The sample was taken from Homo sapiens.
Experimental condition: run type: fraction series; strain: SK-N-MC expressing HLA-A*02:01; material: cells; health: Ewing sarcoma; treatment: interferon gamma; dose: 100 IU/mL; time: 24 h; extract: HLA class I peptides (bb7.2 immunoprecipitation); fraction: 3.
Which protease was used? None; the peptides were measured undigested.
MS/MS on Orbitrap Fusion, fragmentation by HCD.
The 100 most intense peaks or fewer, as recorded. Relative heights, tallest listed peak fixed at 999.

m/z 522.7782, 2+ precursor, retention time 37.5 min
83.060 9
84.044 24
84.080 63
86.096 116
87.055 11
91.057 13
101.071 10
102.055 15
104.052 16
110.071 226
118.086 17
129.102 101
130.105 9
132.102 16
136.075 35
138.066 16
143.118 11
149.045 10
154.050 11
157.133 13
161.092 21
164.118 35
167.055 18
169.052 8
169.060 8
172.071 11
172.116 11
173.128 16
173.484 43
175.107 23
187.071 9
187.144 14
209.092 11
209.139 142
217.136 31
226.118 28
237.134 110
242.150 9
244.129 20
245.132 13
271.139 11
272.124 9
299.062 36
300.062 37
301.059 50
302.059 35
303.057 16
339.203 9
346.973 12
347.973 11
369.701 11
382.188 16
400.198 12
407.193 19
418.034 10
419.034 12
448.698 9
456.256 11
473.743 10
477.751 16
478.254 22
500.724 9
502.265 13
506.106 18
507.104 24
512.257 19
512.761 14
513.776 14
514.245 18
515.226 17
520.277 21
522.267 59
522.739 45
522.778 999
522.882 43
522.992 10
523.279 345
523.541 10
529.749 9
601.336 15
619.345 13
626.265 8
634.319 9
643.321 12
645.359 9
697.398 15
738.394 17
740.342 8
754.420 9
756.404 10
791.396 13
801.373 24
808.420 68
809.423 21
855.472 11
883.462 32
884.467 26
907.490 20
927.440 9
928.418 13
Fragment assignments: 118.09 y1 +V, 175.11 y2 +G, 645.36 y6, 808.42 y7 +Y, 907.49 y8 +V, 237.13 b2 +HV, 400.20 b3 +Y, 515.23 b4 +D, 643.32 b5 +K, 756.40 b6 +I, 271.14 y3-H2O, 272.12 y3-NH3, 791.40 y7-NH3, 382.19 b3-H2O, 738.39 b6-H2O, 369.70 b6-H2O++, 209.14 a2, 513.78 precursor-H2O++, 522.78 precursor++, 172.07 NG internal, 244.13 DK internal, 407.19 YDK internal, 520.28 YDKI internal, 84.08 imm(K-NH3), 86.10 imm(L/I), 87.06 imm(N), 110.07 imm(H), 136.08 imm(Y), 523.28 precursor++ 13C, 809.42 y7 13C
First choice: HVYDKINGV
Reliability: 99%
Mods: none; Error: +1.8 ppm; Matched intensity: 65%; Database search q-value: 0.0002; Neutral mass: 1043.542 Da